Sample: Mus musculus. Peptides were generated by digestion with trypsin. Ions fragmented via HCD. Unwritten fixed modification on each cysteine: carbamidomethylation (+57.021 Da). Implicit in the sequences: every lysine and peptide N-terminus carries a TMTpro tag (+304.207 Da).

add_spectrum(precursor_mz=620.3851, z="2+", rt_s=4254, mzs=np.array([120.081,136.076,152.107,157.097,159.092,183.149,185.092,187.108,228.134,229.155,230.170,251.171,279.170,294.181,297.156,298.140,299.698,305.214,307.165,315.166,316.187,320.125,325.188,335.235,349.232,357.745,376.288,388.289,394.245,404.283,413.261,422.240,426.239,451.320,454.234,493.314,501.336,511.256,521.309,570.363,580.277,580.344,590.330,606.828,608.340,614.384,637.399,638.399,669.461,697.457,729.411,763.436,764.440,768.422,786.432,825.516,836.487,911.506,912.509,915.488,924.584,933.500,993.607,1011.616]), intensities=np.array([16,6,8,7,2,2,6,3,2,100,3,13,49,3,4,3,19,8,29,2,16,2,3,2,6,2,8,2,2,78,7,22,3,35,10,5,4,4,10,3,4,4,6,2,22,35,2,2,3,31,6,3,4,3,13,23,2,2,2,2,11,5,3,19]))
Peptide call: VPPVQVSPL
Certainty: very high, 99%
Chemical formula: C52[13C]7H99N11[15N]2O15
Precursor mass error: -0.2 ppm
Source protein: ATP synthase F(0) complex subunit e, mitochondrial (Atp5me, Q06185)
Protein positions: 2-10
Species: Mus musculus
Neutral mass: 1238.756 Da
Order not shown by the fragments: P3-V4, P8-L9
What each peak is:
mz,ion
229.155,y2
404.283,b1
697.457,b4
825.516,b5
422.240,internal PPVQ
608.340,internal PPVQVS
1011.616,b7
316.187,y3
924.584,b6
521.309,internal PPVQV
376.288,a1
305.214,cleaved tag
157.097,internal SP-CO
185.092,internal SP
501.336,b2
297.156,internal QVS-H2O
669.461,a4
993.607,b7-H2O
294.181,internal PPV
325.188,internal PVQ
187.108,internal VS
228.134,internal VQ
836.487,y8
315.166,internal QVS